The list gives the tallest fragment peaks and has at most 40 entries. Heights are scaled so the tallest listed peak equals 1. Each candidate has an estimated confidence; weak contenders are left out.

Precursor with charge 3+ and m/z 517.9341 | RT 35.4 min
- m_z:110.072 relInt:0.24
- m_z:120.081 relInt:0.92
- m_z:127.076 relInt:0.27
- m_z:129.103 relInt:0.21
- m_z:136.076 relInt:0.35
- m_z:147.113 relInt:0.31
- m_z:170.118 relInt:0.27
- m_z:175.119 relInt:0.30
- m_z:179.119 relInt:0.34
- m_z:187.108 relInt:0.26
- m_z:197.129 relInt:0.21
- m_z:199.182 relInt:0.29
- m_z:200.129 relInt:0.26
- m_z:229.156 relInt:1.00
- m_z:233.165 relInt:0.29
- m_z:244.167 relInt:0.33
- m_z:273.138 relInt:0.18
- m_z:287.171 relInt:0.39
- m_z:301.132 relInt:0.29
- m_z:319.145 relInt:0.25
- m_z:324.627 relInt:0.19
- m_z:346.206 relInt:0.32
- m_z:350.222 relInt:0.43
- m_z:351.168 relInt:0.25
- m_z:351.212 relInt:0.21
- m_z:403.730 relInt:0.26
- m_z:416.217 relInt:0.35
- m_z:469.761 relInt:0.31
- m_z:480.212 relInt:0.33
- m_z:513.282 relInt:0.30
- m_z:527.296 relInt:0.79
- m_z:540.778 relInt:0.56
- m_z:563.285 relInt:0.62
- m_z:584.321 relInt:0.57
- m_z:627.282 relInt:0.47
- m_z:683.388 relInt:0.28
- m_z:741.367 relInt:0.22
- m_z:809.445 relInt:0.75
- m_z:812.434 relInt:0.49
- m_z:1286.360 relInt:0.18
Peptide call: VLHYAVELFEGM[Oxidation]K (confident)
PTMs: oxidation on M12
Molecular formula: C72H110N16O20S
Monoisotopic mass: 1550.7803 Da
Backbone bonds with an ion: 9 of 12
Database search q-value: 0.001
Ion assignments:
147.113 → y(1)
351.168 → y(3)
480.212 → y(4)
627.282 → y(5)
350.222 → b(3)
513.282 → b(4)
584.321 → b(5)
683.388 → b(6)
812.434 → b(7)
129.103 → y(1)-H2O
287.171 → y(3)-CH4SO
416.217 → y(4)-CH4SO
563.285 → y(5)-CH4SO
110.072 → Imm-H
120.081 → Imm-F
136.076 → Imm-Y

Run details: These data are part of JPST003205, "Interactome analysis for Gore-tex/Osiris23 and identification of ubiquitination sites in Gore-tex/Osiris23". Origin (species): Drosophila melanogaster. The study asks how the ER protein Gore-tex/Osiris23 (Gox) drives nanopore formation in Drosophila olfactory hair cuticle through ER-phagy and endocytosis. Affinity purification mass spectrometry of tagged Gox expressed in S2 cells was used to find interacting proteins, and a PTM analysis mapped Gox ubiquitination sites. Experimental condition: strain: Schneider 2 (S2) cells; material: cultured cells; medium: Sf-900II serum-free medium. The protein sample was treated with trypsin for digestion.